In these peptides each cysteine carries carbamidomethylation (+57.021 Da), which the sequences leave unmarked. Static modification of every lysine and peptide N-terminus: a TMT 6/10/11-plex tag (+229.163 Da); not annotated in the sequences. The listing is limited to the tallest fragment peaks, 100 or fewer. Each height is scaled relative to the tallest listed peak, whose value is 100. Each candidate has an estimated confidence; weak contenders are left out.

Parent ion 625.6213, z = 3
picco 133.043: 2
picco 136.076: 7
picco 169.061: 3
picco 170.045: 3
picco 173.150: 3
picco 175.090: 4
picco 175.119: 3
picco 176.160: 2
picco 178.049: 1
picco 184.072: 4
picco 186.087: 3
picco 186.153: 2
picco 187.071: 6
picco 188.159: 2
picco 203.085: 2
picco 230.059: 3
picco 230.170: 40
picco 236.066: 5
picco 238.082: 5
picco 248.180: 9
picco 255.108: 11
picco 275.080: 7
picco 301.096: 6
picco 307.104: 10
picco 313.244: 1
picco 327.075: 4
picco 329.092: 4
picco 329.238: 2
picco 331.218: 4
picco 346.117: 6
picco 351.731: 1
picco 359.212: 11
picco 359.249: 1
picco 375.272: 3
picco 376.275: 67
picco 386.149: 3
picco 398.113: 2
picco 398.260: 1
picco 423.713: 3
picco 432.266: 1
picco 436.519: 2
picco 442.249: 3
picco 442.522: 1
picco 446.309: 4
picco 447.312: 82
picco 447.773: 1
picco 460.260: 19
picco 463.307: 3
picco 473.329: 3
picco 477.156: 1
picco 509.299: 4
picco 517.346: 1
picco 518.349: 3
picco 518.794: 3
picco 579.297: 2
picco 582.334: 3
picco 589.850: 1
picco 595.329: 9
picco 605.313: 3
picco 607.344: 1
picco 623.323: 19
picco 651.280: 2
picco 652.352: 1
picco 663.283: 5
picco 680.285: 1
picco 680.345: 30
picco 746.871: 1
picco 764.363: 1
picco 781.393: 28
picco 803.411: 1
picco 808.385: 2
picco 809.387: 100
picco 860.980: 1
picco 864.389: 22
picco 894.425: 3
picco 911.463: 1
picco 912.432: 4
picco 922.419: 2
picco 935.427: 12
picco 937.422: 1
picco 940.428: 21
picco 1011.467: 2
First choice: ETYGEMAD(-h2o)CCAK
Match probability: 90%
Competing matches: none in contention
Modified residues: dehydration on D8
Monoisotopic mass: 1873.8414 Da
Intensity explained: 77%
Bonds covered: 10 of 11
Residues whose order the peaks leave open: D8-C9
Explained peaks:
809.387	b5
447.312	y2
376.275	y1
230.170	cleaved tag
680.345	b4
781.393	a5
864.389	y5
940.428	b6
460.260	b2
623.323	b3
935.427	y6
359.212	b1
595.329	a3
136.076	Imm-Y
187.071	internal GE
175.090	internal MA-CO
331.218	a1
329.092	internal AD(-h2o)C
912.432	a6
169.061	internal AD(-h2o)
605.313	b3-H2O
442.249	b2-H2O
922.419	b6-H2O
133.043	Imm-C(cam)
203.085	internal MA
1011.467	b7
432.266	a2
652.352	a4
607.344	y3
359.249	y1-NH3

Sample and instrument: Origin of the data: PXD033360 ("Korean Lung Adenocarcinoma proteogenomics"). The sample comes from Homo sapiens. Sample conditions: material: lung tissue; clinical group: never-smoker lung adenocarcinoma without EGFR or ALK alteration; extract: tryptic peptides, high-pH reversed-phase fraction, global proteome; fraction: 15. Digest: trypsin. The measurements used Q Exactive as the mass spectrometer and HCD for fragmentation.